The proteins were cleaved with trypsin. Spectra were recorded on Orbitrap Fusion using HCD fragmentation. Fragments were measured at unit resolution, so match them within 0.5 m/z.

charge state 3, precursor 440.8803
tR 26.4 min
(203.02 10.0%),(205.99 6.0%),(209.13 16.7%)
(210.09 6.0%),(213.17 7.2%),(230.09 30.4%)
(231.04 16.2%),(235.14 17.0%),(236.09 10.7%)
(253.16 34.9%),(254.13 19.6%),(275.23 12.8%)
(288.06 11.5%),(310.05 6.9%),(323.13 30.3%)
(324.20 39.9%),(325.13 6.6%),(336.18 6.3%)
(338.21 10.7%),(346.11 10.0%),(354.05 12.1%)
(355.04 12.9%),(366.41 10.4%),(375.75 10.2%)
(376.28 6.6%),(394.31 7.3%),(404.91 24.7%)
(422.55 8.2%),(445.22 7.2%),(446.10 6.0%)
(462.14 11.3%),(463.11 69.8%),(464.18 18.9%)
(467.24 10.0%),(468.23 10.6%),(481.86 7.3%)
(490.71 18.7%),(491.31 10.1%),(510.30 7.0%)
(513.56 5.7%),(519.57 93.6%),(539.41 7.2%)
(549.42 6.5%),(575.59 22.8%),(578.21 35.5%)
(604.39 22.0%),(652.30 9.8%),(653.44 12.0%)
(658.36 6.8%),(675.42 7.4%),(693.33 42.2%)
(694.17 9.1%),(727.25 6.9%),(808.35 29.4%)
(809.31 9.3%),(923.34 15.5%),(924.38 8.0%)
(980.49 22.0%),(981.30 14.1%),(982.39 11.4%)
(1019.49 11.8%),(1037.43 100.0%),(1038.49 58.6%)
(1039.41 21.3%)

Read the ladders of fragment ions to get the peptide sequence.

A neutral mass of 1319.619 Da follows from the precursor at m/z 440.8803 with charge 3+.

y series from the C-terminal end, starting value H2O + H+ (19.018):
y2 275.23: +256.21 = possibly K/Q + K/Q
y3 376.28: +101.05 = T
y4 463.11: +86.83 = S
y5 578.21: +115.10 = D
y6 693.33: +115.12 = D
y7 808.35: +115.02 = D
y8 923.34: +114.99 = D
y9 980.49: +57.15 = G
y10 1037.43: +56.94 = G
MH+ exceeds the last y ion by 283.20, corresponding to a gap that may be P + W (this step gives no order)

What the steps support is <gap 283.20>GGDDDDST<gap 256.21>; they leave the rest open.

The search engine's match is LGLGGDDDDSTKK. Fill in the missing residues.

Gap 283.20 -> LGL (283.190)
Gap 256.21 -> KK (256.190)
The peptide's calculated mass is 1319.620 Da.

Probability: 99%
Annotated peaks:
1037.43 y10
519.57 y10++
463.11 y4
1038.49 y10 isotope
693.33 y6
578.21 y5
323.13 b4-H2O
808.35 y7
404.91 y7++
980.49 y9
604.39 y12++
464.18 y4 isotope
490.71 y9++
923.34 y8
981.30 y9 isotope
275.23 y2
462.14 y8++
338.21 y6-H2O++
809.31 y7 isotope
694.17 y6 isotope
924.38 y8 isotope
481.86 y9-H2O++
445.22 y4-H2O
510.30 y10-H2O++
376.28 y3